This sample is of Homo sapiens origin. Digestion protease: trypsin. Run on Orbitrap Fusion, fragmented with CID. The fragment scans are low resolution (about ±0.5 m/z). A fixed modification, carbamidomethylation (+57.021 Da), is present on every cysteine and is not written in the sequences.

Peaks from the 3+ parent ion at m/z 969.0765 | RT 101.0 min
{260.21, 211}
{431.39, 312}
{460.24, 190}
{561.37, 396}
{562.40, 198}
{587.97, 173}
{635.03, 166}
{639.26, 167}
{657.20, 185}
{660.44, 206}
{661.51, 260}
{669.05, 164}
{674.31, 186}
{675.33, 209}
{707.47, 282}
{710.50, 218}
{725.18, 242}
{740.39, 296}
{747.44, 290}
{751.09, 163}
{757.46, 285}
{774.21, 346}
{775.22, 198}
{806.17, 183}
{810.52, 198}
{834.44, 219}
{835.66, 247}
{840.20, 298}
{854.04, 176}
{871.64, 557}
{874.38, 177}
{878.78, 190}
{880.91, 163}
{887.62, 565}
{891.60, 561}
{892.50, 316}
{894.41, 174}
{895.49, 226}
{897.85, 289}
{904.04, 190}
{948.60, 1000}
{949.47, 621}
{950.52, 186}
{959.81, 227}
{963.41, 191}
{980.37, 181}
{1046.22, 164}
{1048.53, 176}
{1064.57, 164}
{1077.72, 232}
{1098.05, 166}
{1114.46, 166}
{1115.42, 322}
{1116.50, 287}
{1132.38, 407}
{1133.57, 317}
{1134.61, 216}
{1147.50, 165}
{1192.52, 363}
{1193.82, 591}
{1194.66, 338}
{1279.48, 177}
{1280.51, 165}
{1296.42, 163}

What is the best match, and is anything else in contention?
- ENEEGDTGNWYSSDEDEGGSSVTSILK	99%

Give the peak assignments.
260.21 y2; 460.24 y4; 561.37 y5; 562.40 y5 13C; 657.20 b6-17; 660.44 y6; 661.51 y13^2; 674.31 b6; 747.44 y7; 806.17 y16^2; 834.44 y8; 874.38 y9-17; 887.62 y17^2; 891.60 y9; 892.50 y9 13C; 948.60 y10; 949.47 y10 13C; 963.41 precursor-18^3; 980.37 y18^2; 1077.72 y11; 1114.46 b10-18 or b21-18^2; 1115.42 b10-17; 1132.38 b10; 1133.57 b10 13C; 1192.52 y12

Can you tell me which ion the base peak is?
At m/z 948.60 the ion is y10, which denotes the last 10 residues (GGSSVTSILK), charge 1+.

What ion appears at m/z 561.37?
m/z 561.37 is y5: the last 5 residues (TSILK), charge 1+.

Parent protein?
Zinc finger CCCH domain-containing protein 4 (ZC3H4, Q9UPT8), residues 796 to 822.